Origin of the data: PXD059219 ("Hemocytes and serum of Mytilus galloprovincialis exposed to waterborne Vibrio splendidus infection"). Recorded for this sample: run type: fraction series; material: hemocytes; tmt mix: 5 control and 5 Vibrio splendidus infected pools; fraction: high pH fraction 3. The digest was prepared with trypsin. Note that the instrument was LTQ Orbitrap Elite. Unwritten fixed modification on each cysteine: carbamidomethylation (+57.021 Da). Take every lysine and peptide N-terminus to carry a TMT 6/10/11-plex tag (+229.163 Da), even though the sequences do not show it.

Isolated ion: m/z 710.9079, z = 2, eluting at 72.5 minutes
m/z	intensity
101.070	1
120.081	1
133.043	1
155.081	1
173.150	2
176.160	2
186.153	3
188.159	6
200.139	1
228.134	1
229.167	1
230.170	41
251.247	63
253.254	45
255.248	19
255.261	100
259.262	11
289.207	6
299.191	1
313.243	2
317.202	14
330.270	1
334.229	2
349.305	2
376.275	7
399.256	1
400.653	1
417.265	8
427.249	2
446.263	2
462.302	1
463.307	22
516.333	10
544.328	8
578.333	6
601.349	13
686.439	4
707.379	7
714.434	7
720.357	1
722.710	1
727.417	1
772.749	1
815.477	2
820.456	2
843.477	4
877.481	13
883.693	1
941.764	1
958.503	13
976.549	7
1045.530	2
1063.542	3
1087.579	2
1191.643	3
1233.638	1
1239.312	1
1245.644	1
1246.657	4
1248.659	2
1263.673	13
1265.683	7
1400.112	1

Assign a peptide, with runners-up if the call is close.
SQVGLEDSK (0.99)

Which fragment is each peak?
101.070  Imm-Q
230.170  whole tag
289.207  a1
317.202  b1
376.275  y1
417.265  a2
427.249  b2-18
463.307  y2
516.333  a3
544.328  b3
578.333  y3
601.349  b4
686.439  a5
707.379  y4
714.434  b5
815.477  a6
820.456  y5
843.477  b6
877.481  y6
958.503  b7
976.549  y7
1045.530  b8
1087.579  y8-17

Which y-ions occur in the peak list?
y1, y2, y3, y4, y5, y6 and y7.

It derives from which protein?
Ras and EF-hand domain-containing protein (MGAL_10B015505, A0A8B6FI90), residues 285 to 293; number of other genes with the same peptide: 1.

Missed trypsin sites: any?
No, none.